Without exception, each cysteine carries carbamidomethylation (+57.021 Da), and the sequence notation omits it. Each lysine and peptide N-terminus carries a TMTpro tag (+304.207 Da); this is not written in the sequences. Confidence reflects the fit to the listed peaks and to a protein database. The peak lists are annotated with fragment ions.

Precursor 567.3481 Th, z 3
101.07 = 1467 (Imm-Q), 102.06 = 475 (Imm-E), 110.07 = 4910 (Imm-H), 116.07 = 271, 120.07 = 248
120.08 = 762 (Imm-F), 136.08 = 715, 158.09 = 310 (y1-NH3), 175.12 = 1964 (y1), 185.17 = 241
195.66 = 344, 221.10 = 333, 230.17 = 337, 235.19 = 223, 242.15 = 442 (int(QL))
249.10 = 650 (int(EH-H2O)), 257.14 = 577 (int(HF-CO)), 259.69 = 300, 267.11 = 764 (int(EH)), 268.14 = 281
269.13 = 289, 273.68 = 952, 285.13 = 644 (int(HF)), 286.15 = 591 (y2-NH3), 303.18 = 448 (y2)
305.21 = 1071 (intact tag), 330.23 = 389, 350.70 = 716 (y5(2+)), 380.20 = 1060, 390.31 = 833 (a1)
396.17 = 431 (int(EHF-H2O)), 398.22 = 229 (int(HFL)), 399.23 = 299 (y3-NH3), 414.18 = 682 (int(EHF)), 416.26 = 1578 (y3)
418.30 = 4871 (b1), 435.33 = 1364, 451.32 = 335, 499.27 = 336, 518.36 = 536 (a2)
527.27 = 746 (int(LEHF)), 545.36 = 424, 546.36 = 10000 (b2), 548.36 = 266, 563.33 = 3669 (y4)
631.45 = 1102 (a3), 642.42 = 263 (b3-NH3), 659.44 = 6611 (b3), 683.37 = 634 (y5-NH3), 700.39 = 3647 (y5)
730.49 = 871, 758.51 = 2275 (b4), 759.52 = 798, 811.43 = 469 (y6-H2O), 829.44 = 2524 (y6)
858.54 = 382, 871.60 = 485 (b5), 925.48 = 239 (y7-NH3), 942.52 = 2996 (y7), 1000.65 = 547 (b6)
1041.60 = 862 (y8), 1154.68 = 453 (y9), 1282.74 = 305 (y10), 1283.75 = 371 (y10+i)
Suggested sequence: LQLVLEHFLQR
Conf.: confident
Molecular formula: C73[13C]7H131N19[15N]2O19 | Calculated mass: 1699.0106 Da | Error: +7.0 ppm | Share of listed intensity explained: 86% | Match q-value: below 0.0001 | Observed mass: 1699.022 Da | Order not fixed by the main ion series: none

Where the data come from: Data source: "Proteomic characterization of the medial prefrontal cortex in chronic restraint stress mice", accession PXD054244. The sample under study is from Mus musculus. Chronic restraint stress was used to model depression in mice, and proteins of the medial prefrontal cortex were compared between stressed and control mice by TMT-labelled quantitative proteomics. Differential proteins were analysed for functional enrichment, pointing to synaptic function, autophagy and Wnt2b/beta-catenin signalling. Sample details: material: medial prefrontal cortex. Protease used: trypsin. Instrument = Orbitrap Fusion Lumos.